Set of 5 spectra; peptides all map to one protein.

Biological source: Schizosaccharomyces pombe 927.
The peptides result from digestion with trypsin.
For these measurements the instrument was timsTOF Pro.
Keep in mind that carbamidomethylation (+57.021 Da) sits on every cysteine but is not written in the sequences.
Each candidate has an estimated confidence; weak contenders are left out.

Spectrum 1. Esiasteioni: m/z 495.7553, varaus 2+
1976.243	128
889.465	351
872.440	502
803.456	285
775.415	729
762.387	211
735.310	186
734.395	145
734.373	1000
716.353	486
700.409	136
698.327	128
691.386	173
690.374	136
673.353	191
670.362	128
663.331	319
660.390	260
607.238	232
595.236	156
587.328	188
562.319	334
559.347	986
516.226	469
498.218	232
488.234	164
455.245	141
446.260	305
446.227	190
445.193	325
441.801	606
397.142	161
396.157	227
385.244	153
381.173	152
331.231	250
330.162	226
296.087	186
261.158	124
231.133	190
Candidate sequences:
1. TNDTLDAIK	almost certain
Matched peaks:
1976.243	128 = n/a
889.465	351 = y8
872.440	502 = y8-NH3
803.456	285 = n/a
775.415	729 = y7
762.387	211 = n/a
735.310	186 = n/a
734.395	145 = n/a
734.373	1000 = n/a
716.353	486 = n/a
700.409	136 = n/a
698.327	128 = n/a
691.386	173 = n/a
690.374	136 = n/a
673.353	191 = n/a
670.362	128 = n/a
663.331	319 = n/a
660.390	260 = y6
607.238	232 = n/a
595.236	156 = n/a
587.328	188 = n/a
562.319	334 = n/a
559.347	986 = y5
516.226	469 = n/a
498.218	232 = n/a
488.234	164 = n/a
455.245	141 = n/a
446.260	305 = y4
446.227	190 = n/a
445.193	325 = int. DTLD
441.801	606 = n/a
397.142	161 = n/a
396.157	227 = n/a
385.244	153 = n/a
381.173	152 = n/a
331.231	250 = y3
330.162	226 = n/a
296.087	186 = n/a
261.158	124 = n/a
231.133	190 = n/a

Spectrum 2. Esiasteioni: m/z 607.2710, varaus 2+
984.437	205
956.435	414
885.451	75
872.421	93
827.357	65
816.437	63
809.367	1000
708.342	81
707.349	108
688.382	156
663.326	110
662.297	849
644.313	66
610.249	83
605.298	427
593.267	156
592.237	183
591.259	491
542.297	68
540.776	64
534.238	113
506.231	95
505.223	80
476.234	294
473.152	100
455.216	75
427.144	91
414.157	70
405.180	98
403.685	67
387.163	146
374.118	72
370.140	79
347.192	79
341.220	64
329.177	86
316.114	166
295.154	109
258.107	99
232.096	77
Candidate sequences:
1. EQFFADEEAK	almost certain
Matched peaks:
984.437	205 = n/a
956.435	414 = y8
885.451	75 = n/a
872.421	93 = n/a
827.357	65 = n/a
816.437	63 = n/a
809.367	1000 = y7
708.342	81 = n/a
707.349	108 = n/a
688.382	156 = n/a
663.326	110 = n/a
662.297	849 = y6
644.313	66 = n/a
610.249	83 = n/a
605.298	427 = n/a
593.267	156 = n/a
592.237	183 = n/a
591.259	491 = y5
542.297	68 = n/a
540.776	64 = n/a
534.238	113 = b4-H2O
506.231	95 = n/a
505.223	80 = n/a
476.234	294 = y4
473.152	100 = n/a
455.216	75 = n/a
427.144	91 = n/a
414.157	70 = n/a
405.180	98 = b3
403.685	67 = n/a
387.163	146 = b3-H2O
374.118	72 = int. DEE
370.140	79 = n/a
347.192	79 = y3
341.220	64 = n/a
329.177	86 = y3-H2O
316.114	166 = int. ADE
295.154	109 = n/a
258.107	99 = b2
232.096	77 = n/a

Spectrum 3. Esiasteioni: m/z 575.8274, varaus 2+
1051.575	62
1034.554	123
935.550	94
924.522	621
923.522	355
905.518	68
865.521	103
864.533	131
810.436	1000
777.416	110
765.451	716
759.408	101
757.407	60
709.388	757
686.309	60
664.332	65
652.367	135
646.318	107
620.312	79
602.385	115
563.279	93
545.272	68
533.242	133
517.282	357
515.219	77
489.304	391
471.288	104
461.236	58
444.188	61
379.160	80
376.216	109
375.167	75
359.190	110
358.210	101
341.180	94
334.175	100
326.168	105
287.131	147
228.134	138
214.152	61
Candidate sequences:
1. VQITGYGTALK	almost certain
Matched peaks:
1051.575	62 = y10
1034.554	123 = y10-NH3
935.550	94 = n/a
924.522	621 = n/a
923.522	355 = y9
905.518	68 = y9-H2O
865.521	103 = n/a
864.533	131 = n/a
810.436	1000 = y8
777.416	110 = n/a
765.451	716 = n/a
759.408	101 = n/a
757.407	60 = n/a
709.388	757 = y7
686.309	60 = n/a
664.332	65 = n/a
652.367	135 = y6
646.318	107 = n/a
620.312	79 = n/a
602.385	115 = n/a
563.279	93 = n/a
545.272	68 = n/a
533.242	133 = n/a
517.282	357 = y10-H2O++
515.219	77 = n/a
489.304	391 = y5
471.288	104 = y5-H2O
461.236	58 = n/a
444.188	61 = n/a
379.160	80 = int. TGYG
376.216	109 = n/a
375.167	75 = n/a
359.190	110 = n/a
358.210	101 = n/a
341.180	94 = n/a
334.175	100 = n/a
326.168	105 = n/a
287.131	147 = n/a
228.134	138 = b2
214.152	61 = n/a
Probably co-isolated: TNAVYLIQTK (2+, m/z 575.83): y3 376.22, y5 602.39, y6 765.45, y8 935.55

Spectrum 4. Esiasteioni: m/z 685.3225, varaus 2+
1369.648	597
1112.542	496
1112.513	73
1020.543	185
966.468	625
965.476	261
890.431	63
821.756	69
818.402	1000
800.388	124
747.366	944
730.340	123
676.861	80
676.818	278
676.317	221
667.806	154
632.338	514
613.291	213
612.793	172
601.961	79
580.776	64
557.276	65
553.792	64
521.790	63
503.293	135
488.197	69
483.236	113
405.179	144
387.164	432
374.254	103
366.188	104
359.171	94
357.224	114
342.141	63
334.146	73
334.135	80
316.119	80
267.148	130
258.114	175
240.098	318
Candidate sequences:
1. EQFFADEEAKR	almost certain
Matched peaks:
1369.648	597 = parent
1112.542	496 = y9
1112.513	73 = n/a
1020.543	185 = n/a
966.468	625 = n/a
965.476	261 = y8
890.431	63 = n/a
821.756	69 = n/a
818.402	1000 = y7
800.388	124 = y7-H2O
747.366	944 = y6
730.340	123 = y6-NH3
676.861	80 = n/a
676.818	278 = parent-NH3++
676.317	221 = parent-H2O++
667.806	154 = n/a
632.338	514 = y5
613.291	213 = n/a
612.793	172 = n/a
601.961	79 = n/a
580.776	64 = n/a
557.276	65 = n/a
553.792	64 = n/a
521.790	63 = n/a
503.293	135 = y4
488.197	69 = n/a
483.236	113 = y8++
405.179	144 = b3
387.164	432 = b3-H2O
374.254	103 = y3
366.188	104 = n/a
359.171	94 = n/a
357.224	114 = y3-NH3
342.141	63 = n/a
334.146	73 = n/a
334.135	80 = n/a
316.119	80 = n/a
267.148	130 = n/a
258.114	175 = n/a
240.098	318 = b2-H2O

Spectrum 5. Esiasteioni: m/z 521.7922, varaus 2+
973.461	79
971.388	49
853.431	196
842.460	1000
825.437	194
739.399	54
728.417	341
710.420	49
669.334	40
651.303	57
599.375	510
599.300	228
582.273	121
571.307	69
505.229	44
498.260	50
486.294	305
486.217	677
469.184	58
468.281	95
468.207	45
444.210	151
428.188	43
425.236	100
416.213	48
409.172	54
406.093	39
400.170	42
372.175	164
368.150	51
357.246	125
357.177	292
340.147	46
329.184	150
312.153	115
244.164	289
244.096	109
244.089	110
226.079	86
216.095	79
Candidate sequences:
1. SLNEIEIPK	almost certain
Matched peaks:
973.461	79 = n/a
971.388	49 = n/a
853.431	196 = n/a
842.460	1000 = y7
825.437	194 = y7-NH3
739.399	54 = n/a
728.417	341 = y6
710.420	49 = n/a
669.334	40 = n/a
651.303	57 = n/a
599.375	510 = y5
599.300	228 = n/a
582.273	121 = n/a
571.307	69 = n/a
505.229	44 = n/a
498.260	50 = n/a
486.294	305 = y4
486.217	677 = int. NEIE
469.184	58 = n/a
468.281	95 = y4-H2O
468.207	45 = n/a
444.210	151 = b4
428.188	43 = n/a
425.236	100 = n/a
416.213	48 = a4
409.172	54 = n/a
406.093	39 = n/a
400.170	42 = n/a
372.175	164 = int. EIE
368.150	51 = n/a
357.246	125 = y3
357.177	292 = int. LNE
340.147	46 = n/a
329.184	150 = n/a
312.153	115 = n/a
244.164	289 = y2
244.096	109 = n/a
244.089	110 = n/a
226.079	86 = n/a
216.095	79 = n/a

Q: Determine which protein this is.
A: ERO1-like protein 1 (ero11, O74401).

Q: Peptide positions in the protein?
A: SLNEIEIPK (87-95), EQFFADEEAK (327-336), EQFFADEEAKR (327-337), VQITGYGTALK (367-377), TNDTLDAIK (420-428).

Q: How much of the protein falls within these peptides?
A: Covered residues: 40/467 (9%).